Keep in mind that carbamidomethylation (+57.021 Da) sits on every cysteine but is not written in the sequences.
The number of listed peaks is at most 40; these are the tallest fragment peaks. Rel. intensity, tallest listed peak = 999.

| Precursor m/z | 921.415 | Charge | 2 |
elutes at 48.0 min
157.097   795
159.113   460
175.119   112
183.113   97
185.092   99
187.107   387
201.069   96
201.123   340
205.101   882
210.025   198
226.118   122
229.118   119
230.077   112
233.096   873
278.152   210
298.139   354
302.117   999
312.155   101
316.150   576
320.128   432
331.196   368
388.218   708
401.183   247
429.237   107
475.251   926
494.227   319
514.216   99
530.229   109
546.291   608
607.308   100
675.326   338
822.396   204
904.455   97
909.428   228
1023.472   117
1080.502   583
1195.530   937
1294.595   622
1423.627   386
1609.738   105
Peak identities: 157.097 is internal PS-CO; 159.113 is internal SV-CO; 185.092 is internal PS; 187.107 is internal SV; 201.123 is internal VE-CO; 205.101 is a2; 229.118 is internal VE; 233.096 is b2; 298.139 is internal SVE-H2O; 302.117 is b3-H2O; 316.150 is internal SVE; 320.128 is b3; 331.196 is y3; 388.218 is y4; 401.183 is b4-H2O; 475.251 is y5; 530.229 is b5-H2O; 546.291 is y6; 675.326 is y7; 822.396 is y8; 909.428 is y9; 1023.472 is y10; 1080.502 is y11; 1195.530 is y12; 1294.595 is y13; 1423.627 is y14; 1609.738 is y16
Proposed peptide: TMSVEVDGNSFEASGPSK
Match confidence: confident
Mods: none | Formula: C76H120N20O31S | Explained intensity: 88% | Source protein: Interleukin enhancer-binding factor 3 (ILF3, Q12906) | Species: Homo sapiens | Measured neutral mass: 1840.815 Da

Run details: The sample is from Homo sapiens. Sample conditions: strain: HEK-293; material: cells; method: Q Exactive shotgun LC-MS/MS. Fragmentation was done with HCD.